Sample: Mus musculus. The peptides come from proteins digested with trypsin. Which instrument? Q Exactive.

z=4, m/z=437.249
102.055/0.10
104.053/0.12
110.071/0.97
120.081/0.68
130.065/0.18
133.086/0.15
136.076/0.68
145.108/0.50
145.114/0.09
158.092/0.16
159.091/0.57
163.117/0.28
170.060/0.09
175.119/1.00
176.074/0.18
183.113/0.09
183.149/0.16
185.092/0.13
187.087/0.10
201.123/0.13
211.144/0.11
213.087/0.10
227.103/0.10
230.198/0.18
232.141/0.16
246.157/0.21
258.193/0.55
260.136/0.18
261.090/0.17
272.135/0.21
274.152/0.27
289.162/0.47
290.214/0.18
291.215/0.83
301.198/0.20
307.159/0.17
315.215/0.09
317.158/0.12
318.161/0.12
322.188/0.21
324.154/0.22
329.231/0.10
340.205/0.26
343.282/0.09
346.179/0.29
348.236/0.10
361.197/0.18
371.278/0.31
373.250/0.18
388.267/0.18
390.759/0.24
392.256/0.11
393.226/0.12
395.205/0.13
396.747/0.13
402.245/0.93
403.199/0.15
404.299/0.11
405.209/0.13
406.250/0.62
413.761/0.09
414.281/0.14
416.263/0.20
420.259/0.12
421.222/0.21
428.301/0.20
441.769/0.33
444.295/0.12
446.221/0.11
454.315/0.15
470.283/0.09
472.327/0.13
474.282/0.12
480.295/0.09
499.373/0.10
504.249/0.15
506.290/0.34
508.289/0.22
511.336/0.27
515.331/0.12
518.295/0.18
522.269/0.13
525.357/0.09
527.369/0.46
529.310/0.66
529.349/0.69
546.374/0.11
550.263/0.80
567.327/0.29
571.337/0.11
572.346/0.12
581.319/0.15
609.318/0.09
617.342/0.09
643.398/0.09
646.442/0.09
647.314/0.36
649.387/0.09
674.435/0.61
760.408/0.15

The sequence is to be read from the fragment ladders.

Precursor m/z 437.249, charge 4+, neutral mass 1744.967 Da.

y ladder from the C-terminus, baseline water + proton = 19.018:
y1 175.119: +156.101 = R
y2 289.162: +114.043 = N
y3 402.245: +113.083 = L/I
y4 515.331: +113.086 = L/I
y5 572.346: +57.015 = G
Gap between the last y ion and the whole peptide (MH+): 1173.63 = an unread stretch

b series, N-terminal end first, starting from the mass of a proton (1.007):
b1 258.193: +257.186 = L/I with the terminal +144.10
b2 371.278: +113.085 = L/I
b3 428.301: +57.023 = G
b4 527.369: +99.068 = V
b5 674.435: +147.066 = F

Across the two ladders, b 674.435 to the complement of y 572.346: 500.20 = an unread stretch

Combined: [iTRAQ4plex]-LLGVF(500.20 Da)GLLNR. These steps give only the mass of each gap. Any L could be I.

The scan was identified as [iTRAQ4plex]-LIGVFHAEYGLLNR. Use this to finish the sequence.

Gap 500.20 -> HAEY (500.202)
Calculated mass 1744.975 Da; observed 1744.967 Da.

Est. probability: 0.99
Ions assigned:
y1: 175.119
immonium H: 110.071
y3: 402.245
immonium F: 120.081
immonium Y: 136.076
b6++: 406.250
b5: 674.435
b1: 258.193
whole tag: 145.108
y2: 289.162
b4: 527.369
b8++: 506.290
b7++: 441.769
b2: 371.278
y2-NH3: 272.135
b3: 428.301
a1: 230.198
y1-NH3: 158.092
y5: 572.346
y4: 515.331
immonium E: 102.055
a4: 499.373
a2: 343.282
a5: 646.442